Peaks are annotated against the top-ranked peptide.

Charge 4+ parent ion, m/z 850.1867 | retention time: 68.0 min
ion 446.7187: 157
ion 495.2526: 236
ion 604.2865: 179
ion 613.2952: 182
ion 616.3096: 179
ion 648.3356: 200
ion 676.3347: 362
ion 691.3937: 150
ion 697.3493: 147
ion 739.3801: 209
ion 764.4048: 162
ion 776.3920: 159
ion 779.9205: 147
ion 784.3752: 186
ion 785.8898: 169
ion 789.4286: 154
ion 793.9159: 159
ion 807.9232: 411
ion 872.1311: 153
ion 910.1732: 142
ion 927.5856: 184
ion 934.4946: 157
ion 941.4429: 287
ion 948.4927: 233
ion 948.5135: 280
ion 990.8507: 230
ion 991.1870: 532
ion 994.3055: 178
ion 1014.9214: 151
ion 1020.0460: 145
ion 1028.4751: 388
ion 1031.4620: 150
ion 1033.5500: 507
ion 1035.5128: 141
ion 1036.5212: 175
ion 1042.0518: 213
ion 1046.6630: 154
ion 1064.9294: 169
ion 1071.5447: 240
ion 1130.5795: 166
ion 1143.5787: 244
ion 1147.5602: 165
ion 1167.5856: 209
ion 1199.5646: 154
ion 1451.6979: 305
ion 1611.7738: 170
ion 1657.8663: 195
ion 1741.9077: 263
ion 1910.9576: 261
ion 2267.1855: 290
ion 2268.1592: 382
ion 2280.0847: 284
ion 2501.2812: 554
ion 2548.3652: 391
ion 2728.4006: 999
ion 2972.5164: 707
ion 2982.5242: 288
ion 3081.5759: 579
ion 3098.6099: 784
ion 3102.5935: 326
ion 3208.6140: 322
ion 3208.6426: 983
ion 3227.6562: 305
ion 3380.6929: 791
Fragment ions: y6 (691.39), y13++ (739.38), y14-H2O++ (779.92), y23+++ (872.13), y8 (934.49), y26+++ (990.85), y26+++ M+1 (991.19), y18++ (1020.05), y27+++ (1033.55), y9 (1035.51), y9 M+1 (1036.52), y10-NH3 (1147.56), y17 (1910.96), y20 (2267.19), y22 (2501.28), y24 (2728.40), y27-NH3 (3081.58), y27 (3098.61), y28-H2O (3208.64)
Proposed peptides:
  GNQQEINLSFVEKGNYVISIETENETVSKK - 0.90
Modifications: none; Elemental formula: C147H237N39O53; Explained intensity: 39%; Cleavages seen: 12 of 29; Measured neutral mass: 3396.718 Da

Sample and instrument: The sample comes from Chryseobacterium nematophagum. Digestion of the proteins employed trypsin. Analysis was carried out on timsTOF HT.